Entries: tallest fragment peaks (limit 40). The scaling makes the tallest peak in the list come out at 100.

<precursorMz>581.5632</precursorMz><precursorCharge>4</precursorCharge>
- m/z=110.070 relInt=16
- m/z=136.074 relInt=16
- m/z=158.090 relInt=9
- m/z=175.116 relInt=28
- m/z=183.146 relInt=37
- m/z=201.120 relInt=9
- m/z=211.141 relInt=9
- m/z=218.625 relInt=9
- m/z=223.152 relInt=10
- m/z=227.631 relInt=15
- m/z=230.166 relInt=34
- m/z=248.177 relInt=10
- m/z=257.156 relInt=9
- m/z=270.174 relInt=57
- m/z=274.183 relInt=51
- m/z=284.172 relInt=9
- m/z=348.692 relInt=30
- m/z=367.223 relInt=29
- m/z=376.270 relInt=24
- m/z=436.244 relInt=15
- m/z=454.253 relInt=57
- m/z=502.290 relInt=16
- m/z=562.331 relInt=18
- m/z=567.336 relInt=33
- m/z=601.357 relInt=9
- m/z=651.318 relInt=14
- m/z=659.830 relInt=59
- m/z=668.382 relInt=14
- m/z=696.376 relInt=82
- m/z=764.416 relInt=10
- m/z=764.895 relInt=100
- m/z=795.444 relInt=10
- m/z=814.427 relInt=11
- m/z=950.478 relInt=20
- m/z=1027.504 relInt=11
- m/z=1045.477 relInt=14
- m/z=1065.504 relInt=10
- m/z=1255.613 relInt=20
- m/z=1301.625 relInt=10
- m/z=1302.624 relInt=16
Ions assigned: imm. H 110.070; imm. Y 136.074; y1-NH3 158.090; y1 175.116; int. PI-CO 183.146; int. SI 201.120; int. PI 211.141; b2-H2O(2+) 218.625; b2(2+) 227.631; intact tag 230.166; y2-NH3 257.156; y2 274.183; b3(2+) 284.172; b4(2+) 348.692; b1 367.223; b2-H2O 436.244; b2 454.253; y4 502.290; b3 567.336; y5 601.357; y11-NH3(2+) 651.318; y11(2+) 659.830; a4 668.382; b4 696.376; y6 764.416; y13(2+) 764.895; b5 795.444; y14(2+) 814.427; y8 950.478; y9 1065.504; y11-NH3 1301.625
Peptide: [TMT6plex]-HSIEVPIPRDGEYVVEVR
Est. probability: 99%
Modified residues: a TMT 6/10/11-plex tag on the N-terminus | Formula: C101[13C]4H168N27[15N]O31 | Precursor error: -12.8 ppm | Cleavages seen: 13 of 17 | Source protein: Contactin-1 (Cntn1, P12960) | Protein positions: 962-979 | Protein's organism: Mus musculus | Observed mass: 2322.224 Da | Order not shown by the fragments: P6-I7, P8-R9, G11-E12, V15-E16

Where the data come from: Derived from Mus musculus. Experimental condition: run type: fraction series; material: striatum; mixed conditions: vehicle + L-dopa and sitagliptin + L-dopa; fraction: fraction 05. The protease here was trypsin. The instrument was Orbitrap Exploris 240, and the fragmentation method was HCD.